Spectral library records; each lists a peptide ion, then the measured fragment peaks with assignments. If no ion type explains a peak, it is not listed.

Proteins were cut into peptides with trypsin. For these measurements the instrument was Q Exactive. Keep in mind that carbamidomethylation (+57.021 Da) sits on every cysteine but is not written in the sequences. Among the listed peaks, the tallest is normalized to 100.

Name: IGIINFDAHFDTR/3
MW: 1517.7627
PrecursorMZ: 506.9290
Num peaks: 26
110.071 18 H immonium
120.081 19 F immonium
143.118 46 a2
171.113 24 b2
175.119 20 y1
200.139 6 IN-CO internal
228.134 12 IN internal
234.124 8 NF-CO internal
262.119 7 NF internal
276.167 100 y2
284.197 8 b3
338.165 10 y5++
377.148 6 NFD internal
391.195 7 y3
400.163 5 HFD internal
431.198 7 y7++
469.231 11 y12+++
471.200 7 FDAH internal
538.264 22 y4
675.321 27 y5
746.360 55 y6
861.386 51 y7
1008.455 51 y8
1105.473 9 y9-NH3
1122.498 63 y9
1235.579 16 y10
Estimated probability: 99%

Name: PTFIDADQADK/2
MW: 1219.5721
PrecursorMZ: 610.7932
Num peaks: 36
101.071 13 Q immonium
120.081 56 F immonium
129.102 33 y1-H2O
130.086 26 y1-NH3
147.112 35 y1
159.075 6 DA-CO internal
171.112 100 a2
181.096 77 b2-H2O
187.070 15 DA internal
199.107 54 b2
201.123 15 ID-CO internal
221.128 32 TF-CO internal
229.118 12 ID internal
233.165 24 FI-CO internal
244.092 25 DQ internal
244.130 8 y2-H2O
249.123 15 TF internal
261.159 6 FI internal
262.140 25 y2
302.098 15 DAD internal
315.129 19 ADQ internal
328.163 47 b3-H2O
333.176 22 y3
346.175 16 b3
376.184 8 FID internal
386.164 6 ADQA internal
430.154 9 DADQ internal
443.224 8 y4-H2O
444.209 20 y4-NH3
461.234 23 y4
576.263 22 y5
647.301 38 y6
762.322 64 y7
875.412 58 y8
1022.474 63 y9
1123.516 24 y10
Estimated probability: 99%

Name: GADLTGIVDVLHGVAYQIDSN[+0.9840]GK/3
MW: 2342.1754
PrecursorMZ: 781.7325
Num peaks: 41
101.069 52 a2
110.071 39 H immonium
129.066 72 b2
129.102 24 y1-H2O
130.086 9 y1-NH3
136.076 15 Y immonium
147.112 13 y1
159.076 9 TG internal
186.124 9 y2-H2O
187.070 8 AD internal
195.087 6 y4-NH3++
197.128 10 LT-H2O internal
201.123 36 DL-CO internal
204.134 74 y2
215.102 10 VD internal
215.138 10 LT internal
229.118 13 DL internal
244.092 100 b3
251.149 7 LH internal
272.159 19 LTG internal
292.129 7 YQ internal
294.155 8 HGV internal
301.150 5 y3-H2O
312.154 15 DLT-H2O internal
314.171 7 VDV internal
319.160 29 y3
328.187 7 IVD internal
329.181 17 a4
330.164 6 DLT internal
357.175 6 b4
385.207 14 GIVD internal
387.186 8 DLTG internal
406.192 42 y4
521.218 27 y5
634.299 11 y6
925.426 10 y8
994.000 7 y19++
996.451 16 y9
1152.546 49 y11
1289.614 46 y12
1402.686 8 y13
Estimated probability: 99%